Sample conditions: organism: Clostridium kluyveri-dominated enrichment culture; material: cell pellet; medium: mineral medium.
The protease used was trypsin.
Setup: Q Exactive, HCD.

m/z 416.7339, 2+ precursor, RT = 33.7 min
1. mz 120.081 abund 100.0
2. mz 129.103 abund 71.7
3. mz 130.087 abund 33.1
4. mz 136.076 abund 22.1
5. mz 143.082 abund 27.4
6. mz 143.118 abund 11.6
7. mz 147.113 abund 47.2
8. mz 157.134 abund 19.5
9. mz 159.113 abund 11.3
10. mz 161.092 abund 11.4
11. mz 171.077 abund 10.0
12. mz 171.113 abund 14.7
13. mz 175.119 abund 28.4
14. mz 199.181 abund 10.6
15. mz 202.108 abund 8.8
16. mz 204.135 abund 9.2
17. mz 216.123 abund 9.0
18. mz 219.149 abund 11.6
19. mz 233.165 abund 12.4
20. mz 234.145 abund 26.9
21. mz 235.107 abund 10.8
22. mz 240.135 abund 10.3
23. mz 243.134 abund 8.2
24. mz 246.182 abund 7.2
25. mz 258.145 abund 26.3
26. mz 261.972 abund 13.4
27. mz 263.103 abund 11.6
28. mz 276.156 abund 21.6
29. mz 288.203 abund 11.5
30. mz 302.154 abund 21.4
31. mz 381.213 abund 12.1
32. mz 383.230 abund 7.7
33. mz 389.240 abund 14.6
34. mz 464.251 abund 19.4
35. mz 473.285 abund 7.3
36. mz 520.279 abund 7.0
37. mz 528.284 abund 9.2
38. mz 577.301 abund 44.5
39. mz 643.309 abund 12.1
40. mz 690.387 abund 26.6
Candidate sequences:
- AALGMIEK, probability 0.99
Precursor error: +1.0 ppm | Share of listed intensity explained: 44% | Bond coverage: 7 of 7
Peak assignments: 129.103 is y(1)-H2O; 130.087 is y(1)-NH3; 143.082 is b(2); 147.113 is y(1); 258.145 is y(2)-H2O; 276.156 is y(2); 302.154 is LGM internal; 381.213 is y(7)^2; 389.240 is y(3); 520.279 is y(4); 577.301 is y(5); 690.387 is y(6)